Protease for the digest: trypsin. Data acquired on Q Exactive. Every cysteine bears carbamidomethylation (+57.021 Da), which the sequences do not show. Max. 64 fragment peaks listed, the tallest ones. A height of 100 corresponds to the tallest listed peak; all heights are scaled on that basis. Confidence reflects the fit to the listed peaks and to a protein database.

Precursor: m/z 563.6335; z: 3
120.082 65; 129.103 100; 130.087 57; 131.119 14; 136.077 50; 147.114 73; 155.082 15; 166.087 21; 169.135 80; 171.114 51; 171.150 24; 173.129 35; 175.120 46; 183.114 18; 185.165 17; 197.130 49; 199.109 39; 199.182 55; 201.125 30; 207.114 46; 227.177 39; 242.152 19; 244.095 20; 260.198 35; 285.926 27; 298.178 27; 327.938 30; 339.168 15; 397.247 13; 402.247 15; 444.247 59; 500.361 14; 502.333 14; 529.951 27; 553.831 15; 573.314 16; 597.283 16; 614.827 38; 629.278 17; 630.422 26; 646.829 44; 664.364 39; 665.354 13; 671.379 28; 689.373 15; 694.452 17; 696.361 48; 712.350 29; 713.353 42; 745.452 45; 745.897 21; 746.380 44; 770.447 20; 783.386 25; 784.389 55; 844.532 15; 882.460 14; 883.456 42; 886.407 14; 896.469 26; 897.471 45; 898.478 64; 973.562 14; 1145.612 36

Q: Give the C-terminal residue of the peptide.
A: Lysine, written K.

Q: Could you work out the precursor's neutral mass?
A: 1687.879 Da. Working: subtract the proton mass 1.00728 from the m/z, then multiply by 3.

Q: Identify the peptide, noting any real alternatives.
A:
1) TPVVM(+15.99)GDEVDKEILK, 0.99

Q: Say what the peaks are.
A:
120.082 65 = ?; 129.103 100 = y1-H2O; 130.087 57 = y1-NH3; 131.119 14 = ?; 136.077 50 = ?; 147.114 73 = y1; 155.082 15 = ?; 166.087 21 = ?; 169.135 80 = ?; 171.114 51 = a2; 171.150 24 = ?; 173.129 35 = ?; 175.120 46 = ?; 183.114 18 = ?; 185.165 17 = ?; 197.130 49 = ?; 199.109 39 = b2; 199.182 55 = ?; 201.125 30 = ?; 207.114 46 = ?; 227.177 39 = ?; 242.152 19 = ?; 244.095 20 = ?; 260.198 35 = y2; 285.926 27 = ?; 298.178 27 = b3; 327.938 30 = ?; 339.168 15 = ?; 397.247 13 = b4; 402.247 15 = ?; 444.247 59 = ?; 500.361 14 = ?; 502.333 14 = ?; 529.951 27 = y14+++; 553.831 15 = ?; 573.314 16 = y10++; 597.283 16 = ?; 614.827 38 = y11-CH4SO++; 629.278 17 = ?; 630.422 26 = y5; 646.829 44 = y11++; 664.364 39 = y12-CH4SO++; 665.354 13 = ?; 671.379 28 = ?; 689.373 15 = ?; 694.452 17 = ?; 696.361 48 = y12++; 712.350 29 = ?; 713.353 42 = ?; 745.452 45 = y6; 745.897 21 = y13++; 746.380 44 = ?; 770.447 20 = ?; 783.386 25 = ?; 784.389 55 = ?; 844.532 15 = ?; 882.460 14 = ?; 883.456 42 = ?; 886.407 14 = ?; 896.469 26 = ?; 897.471 45 = ?; 898.478 64 = ?; 973.562 14 = y8; 1145.612 36 = y10